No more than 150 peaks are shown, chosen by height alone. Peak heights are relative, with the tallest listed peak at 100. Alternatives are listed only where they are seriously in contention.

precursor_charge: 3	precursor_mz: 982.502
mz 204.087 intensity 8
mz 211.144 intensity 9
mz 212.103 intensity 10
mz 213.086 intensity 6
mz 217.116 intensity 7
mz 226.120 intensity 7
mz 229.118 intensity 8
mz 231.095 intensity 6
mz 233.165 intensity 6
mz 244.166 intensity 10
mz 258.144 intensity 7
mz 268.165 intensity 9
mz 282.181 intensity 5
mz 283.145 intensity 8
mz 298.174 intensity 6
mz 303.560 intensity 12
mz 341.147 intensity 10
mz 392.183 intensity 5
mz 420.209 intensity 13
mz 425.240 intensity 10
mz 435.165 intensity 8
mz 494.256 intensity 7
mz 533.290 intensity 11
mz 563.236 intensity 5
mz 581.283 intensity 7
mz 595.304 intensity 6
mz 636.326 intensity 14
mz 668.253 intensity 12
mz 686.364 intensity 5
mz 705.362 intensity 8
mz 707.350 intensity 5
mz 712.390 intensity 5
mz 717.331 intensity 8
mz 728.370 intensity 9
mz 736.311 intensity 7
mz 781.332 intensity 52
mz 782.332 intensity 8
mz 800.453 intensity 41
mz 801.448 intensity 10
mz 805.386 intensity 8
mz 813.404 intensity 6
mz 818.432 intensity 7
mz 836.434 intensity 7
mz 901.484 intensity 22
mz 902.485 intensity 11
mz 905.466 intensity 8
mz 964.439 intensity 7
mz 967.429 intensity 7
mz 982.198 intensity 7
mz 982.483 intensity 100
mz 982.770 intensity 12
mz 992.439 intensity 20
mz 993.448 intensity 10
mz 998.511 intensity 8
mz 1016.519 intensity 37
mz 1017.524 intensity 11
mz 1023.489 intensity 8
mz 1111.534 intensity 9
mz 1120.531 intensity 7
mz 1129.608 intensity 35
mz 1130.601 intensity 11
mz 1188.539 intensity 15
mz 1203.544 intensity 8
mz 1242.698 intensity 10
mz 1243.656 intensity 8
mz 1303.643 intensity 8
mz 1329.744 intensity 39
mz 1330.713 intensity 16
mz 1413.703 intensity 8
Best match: FM[Oxidation]C[Propionamide]AQLPNPVLDSISIIDTPGILSGEK [fairly confident]
Modifications: oxidation on M2 and propionamide on C3 | Monoisotopic mass: 2944.4926 Da | Cleavages seen: 12 of 26 | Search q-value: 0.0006
Peak labels: 420.209 y4 | 533.290 y5 | 800.453 y8 | 901.484 y9 | 1016.519 y10 | 1129.608 y11 | 1242.698 y12 | 1329.744 y13 | 668.253 b5 | 781.332 b6 | 992.439 b8 | 1188.539 b10 | 258.144 y2-H2O | 686.364 y7-NH3 | 998.511 y10-H2O | 964.439 a8 | 211.144 internal LP | 212.103 internal PN | 229.118 internal LD | 268.165 internal PGI | 425.240 internal PVLD | 782.332 b6 13C | 902.485 y9 13C | 993.448 b8 13C | 1017.524 y10 13C

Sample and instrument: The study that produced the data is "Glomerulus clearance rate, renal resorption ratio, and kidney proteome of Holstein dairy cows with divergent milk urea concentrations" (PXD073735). Sample from Bos taurus. Recorded for this sample: strain: German Holstein; material: kidney cortex and medulla; medium: total mixed ration, 15% crude protein. Protease used: trypsin. Mass spectrometer used: Q Exactive HF.